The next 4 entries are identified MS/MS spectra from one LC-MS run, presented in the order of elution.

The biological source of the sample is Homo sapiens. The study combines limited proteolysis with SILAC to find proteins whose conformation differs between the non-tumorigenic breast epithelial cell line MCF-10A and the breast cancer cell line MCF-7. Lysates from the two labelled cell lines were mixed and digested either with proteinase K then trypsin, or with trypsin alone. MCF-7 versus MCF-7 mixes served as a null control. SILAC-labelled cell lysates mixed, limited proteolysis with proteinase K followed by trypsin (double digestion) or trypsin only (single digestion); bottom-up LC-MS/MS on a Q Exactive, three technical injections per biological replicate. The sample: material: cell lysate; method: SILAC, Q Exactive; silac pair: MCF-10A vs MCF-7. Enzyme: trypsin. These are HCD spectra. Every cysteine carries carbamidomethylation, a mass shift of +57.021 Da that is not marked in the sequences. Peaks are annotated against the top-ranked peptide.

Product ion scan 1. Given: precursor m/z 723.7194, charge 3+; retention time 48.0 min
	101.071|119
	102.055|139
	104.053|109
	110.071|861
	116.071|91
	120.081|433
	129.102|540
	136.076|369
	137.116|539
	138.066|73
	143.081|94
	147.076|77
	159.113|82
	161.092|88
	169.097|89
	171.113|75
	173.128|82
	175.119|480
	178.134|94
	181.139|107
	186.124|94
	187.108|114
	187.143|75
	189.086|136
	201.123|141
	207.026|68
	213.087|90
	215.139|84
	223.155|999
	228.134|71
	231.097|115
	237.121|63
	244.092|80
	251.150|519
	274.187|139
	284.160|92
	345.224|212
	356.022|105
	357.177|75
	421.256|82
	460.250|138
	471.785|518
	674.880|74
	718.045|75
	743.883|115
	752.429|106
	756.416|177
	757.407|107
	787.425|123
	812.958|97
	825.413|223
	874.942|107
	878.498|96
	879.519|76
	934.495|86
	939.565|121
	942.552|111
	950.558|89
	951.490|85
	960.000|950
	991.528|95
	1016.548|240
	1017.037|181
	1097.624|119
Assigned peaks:
175.119,y1 +R
471.785,y7++
743.883,y13++
825.413,y14++ +Y
874.942,y15++ +V
960.000,y17++ +GL
1016.548,y18++ +I
251.150,b2 +HI
421.256,b4 +GL
951.490,y17-NH3++
223.155,a2
718.045,precursor-NH3+++
171.113,int. IG
213.087,int. PD
104.053,M immonium
110.071,H immonium
136.076,Y immonium
Best candidate: HIGLVYSGMGPDYRVLVHR, 90%
Elemental formula: C98H153N29O25S
Observed mass: 2168.136 Da

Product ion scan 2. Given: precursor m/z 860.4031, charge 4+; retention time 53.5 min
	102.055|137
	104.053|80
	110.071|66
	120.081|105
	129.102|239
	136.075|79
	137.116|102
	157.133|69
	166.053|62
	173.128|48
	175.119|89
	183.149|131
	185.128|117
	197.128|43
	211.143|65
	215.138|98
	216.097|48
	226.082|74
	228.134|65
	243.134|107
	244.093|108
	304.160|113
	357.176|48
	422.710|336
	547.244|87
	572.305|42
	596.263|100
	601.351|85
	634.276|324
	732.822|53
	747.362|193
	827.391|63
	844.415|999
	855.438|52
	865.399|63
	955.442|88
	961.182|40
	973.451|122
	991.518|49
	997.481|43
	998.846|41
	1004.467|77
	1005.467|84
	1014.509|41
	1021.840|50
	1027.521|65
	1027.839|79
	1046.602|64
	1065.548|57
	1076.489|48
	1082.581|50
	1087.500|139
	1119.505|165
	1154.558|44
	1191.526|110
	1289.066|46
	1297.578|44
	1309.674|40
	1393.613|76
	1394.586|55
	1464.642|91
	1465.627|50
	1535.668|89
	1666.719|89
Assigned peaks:
175.119,y1 +R
304.160,y2 +E
547.244,y4 +NE
634.276,y5 +S
747.362,y6 +L
844.415,y7 +P
422.710,y7++
973.451,y8 +E
1087.500,y9 +N
185.128,b2 +LA
1076.489,b9
1191.526,b10 +D
596.263,b10++
1393.613,b12 +MA
1464.642,b13 +A
732.822,b13++
1535.668,b14 +A
1666.719,b15 +M
1004.467,b18++ +KNV
1119.505,b20++ +TE
1297.578,b23++ +LNE
865.399,b23+++
827.391,y7-NH3
955.442,y8-H2O
1289.066,b23-NH3++
157.133,a2
183.149,int. PL-CO
211.143,int. PL
215.138,int. EL-CO
216.097,int. NE-CO
226.082,int. NE-H2O
228.134,int. LN
243.134,int. EL
244.093,int. NE
357.176,int. ELN
102.055,E immonium
104.053,M immonium
136.075,Y immonium
Best candidate: LAEQAERYDDMAAAMKNVTELNEPLSNEER at M+1, 90%
Elemental formula: C142H229N41O54S2
Observed mass: 3437.583 Da (M+1 peak)

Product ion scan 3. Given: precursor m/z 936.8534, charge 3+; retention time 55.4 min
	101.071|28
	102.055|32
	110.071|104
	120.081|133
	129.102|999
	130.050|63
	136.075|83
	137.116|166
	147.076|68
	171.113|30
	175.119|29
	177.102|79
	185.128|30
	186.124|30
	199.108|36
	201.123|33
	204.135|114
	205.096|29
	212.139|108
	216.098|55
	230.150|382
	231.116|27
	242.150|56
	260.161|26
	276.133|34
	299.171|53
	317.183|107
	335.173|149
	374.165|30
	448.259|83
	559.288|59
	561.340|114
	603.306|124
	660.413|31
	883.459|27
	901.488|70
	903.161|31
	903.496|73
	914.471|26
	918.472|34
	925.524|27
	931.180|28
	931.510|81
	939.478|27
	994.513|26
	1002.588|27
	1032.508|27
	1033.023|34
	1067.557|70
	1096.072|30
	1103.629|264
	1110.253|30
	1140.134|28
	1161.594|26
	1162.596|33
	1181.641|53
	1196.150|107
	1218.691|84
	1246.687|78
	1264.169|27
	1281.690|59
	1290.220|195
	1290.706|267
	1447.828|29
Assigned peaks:
204.135,y2 +GK
335.173,y3 +M
448.259,y4 +L
561.340,y5 +L
660.413,y6 +V
1218.691,y11
1447.828,y13 +TK
1103.629,y20++
1196.150,y23++ +GGA
1246.687,y24++ +T
1290.220,y25++ +S
230.150,b2 +TK
317.183,b3 +S
603.306,b7
1161.594,b12
129.102,y1-H2O
186.124,y2-H2O
1281.690,y25-NH3++
212.139,b2-H2O
299.171,b3-H2O
931.180,precursor-NH3+++
171.113,int. PT-CO
199.108,int. PT
201.123,int. VT
216.098,int. TGG
559.288,int. PTFNV
120.081,F immonium
931.510,precursor-NH3+++ iso1
1162.596,b12 iso1
Best candidate: TKSTGGAPTFNVTVTKTDKTLVLLMGK, 90%
Elemental formula: C124H214N32O39S
Observed mass: 2807.538 Da

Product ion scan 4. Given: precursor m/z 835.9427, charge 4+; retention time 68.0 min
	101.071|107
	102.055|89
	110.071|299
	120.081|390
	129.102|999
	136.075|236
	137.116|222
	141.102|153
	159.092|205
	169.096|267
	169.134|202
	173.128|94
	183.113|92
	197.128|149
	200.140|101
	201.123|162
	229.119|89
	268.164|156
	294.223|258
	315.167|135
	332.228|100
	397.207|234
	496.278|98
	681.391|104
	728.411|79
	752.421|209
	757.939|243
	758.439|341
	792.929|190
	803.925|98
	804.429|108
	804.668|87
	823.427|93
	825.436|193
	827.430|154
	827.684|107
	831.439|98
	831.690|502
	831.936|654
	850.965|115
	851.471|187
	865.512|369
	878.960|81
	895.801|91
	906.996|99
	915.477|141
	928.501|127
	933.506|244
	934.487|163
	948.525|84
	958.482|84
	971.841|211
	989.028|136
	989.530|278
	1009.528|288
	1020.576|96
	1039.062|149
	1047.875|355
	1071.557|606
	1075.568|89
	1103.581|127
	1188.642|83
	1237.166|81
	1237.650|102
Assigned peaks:
728.411,y12++
792.929,y13++ +E
895.801,y23+++
933.506,y24+++ +L
971.841,y25+++ +D
1009.528,y26+++ +I
1047.875,y27+++ +D
1071.557,y28+++ +A
803.925,y28++++
200.140,b2 +KA
315.167,b3 +D
878.960,b16++
183.113,b2-NH3
934.487,b17-H2O++
831.439,precursor-H2O++++
831.690,precursor-NH3++++
101.071,Q immonium
102.055,E immonium
831.936,precursor-NH3++++ iso1
Best candidate: KADIDLTKRAGELTEDEVERVITIMQNPR, 90%
Elemental formula: C141H242N42O49S
Observed mass: 3339.742 Da